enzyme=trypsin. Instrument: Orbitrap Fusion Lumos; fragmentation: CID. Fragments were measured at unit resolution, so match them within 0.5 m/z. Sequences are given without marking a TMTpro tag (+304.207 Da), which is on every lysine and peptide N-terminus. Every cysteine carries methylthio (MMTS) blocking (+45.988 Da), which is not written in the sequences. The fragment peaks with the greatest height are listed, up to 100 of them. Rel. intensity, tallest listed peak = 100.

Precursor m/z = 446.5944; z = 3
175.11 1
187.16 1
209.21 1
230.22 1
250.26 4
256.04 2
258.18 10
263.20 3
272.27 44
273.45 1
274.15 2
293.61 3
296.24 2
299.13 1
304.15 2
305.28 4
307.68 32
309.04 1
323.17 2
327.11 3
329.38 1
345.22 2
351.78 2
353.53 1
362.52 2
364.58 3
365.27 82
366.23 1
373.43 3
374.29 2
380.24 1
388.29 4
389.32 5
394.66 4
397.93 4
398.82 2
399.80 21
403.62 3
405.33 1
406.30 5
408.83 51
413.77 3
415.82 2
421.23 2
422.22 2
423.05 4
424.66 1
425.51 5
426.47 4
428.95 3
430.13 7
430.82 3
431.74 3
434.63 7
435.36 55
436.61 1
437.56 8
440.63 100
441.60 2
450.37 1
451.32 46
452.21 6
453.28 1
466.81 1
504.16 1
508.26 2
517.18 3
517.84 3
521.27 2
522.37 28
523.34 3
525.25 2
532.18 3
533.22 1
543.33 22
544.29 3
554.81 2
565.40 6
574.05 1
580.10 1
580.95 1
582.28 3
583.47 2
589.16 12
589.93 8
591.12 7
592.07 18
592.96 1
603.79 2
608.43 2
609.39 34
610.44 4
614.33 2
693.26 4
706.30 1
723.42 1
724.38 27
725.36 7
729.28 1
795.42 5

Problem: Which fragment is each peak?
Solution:
b2++	272.27
b3++	307.68
b4++	365.27
b5-H2O++	399.80
b1	406.30
b5++	408.83
b6-H2O++	435.36
prec-H2O+++	440.63
y1	451.32
y1 isotope	452.21
y2	522.37
y2 isotope	523.34
b2	543.33
b2 isotope	544.29
y3	609.39
y3 isotope	610.44
b3	614.33
y4	724.38
y4 isotope	725.36
y5	795.42

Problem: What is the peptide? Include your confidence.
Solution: THADSAK
Posterior probability: 0.99
Lower-ranked matches: n/a

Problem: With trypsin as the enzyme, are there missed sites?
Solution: The peptide contains none.

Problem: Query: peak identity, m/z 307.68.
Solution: m/z 307.68 represents b3++, namely the first 3 residues (THA), charge 2+.

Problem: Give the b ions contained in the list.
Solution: b1, b2, b3, b4 and b5.

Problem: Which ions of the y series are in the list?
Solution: y1, y2, y3, y4 and y5.